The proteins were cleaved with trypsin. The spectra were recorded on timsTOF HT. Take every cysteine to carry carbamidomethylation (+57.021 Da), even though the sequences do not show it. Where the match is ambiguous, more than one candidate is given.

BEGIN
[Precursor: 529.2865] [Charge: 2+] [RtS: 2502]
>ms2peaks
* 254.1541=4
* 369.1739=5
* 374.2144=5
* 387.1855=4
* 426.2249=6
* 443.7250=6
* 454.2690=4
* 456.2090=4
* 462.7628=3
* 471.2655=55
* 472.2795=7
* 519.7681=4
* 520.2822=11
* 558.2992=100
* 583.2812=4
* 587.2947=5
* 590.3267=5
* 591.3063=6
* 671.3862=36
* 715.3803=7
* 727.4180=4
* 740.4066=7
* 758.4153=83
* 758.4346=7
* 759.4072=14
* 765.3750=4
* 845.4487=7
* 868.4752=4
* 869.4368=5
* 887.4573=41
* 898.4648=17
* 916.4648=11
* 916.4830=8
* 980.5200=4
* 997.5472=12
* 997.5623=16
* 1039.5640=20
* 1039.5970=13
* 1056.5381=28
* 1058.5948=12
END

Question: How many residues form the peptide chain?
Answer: Length: 10 residues.

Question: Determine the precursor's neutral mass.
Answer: Evaluating 2 × (m/z − 1.00728) gives 1056.558 Da.

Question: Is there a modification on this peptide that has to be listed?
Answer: No modification to report.

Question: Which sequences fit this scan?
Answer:
1) GIESLSPAQR (confidence 0.99)

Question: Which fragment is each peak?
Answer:
374.2144 y3+
471.2655 y4+
558.2992 y5+
671.3862 y6+
758.4153 y7+
887.4573 y8+
387.1855 b4+
740.4066 y7-H2O+
869.4368 y8-H2O+
369.1739 b4-H2O+
520.2822 precursor-H2O++

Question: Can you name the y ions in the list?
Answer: y3, y4, y5, y6, y7 and y8.

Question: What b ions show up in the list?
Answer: b4.

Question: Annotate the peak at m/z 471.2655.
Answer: It is y4+ at m/z 471.2655: the last 4 residues (PAQR), charge 1+.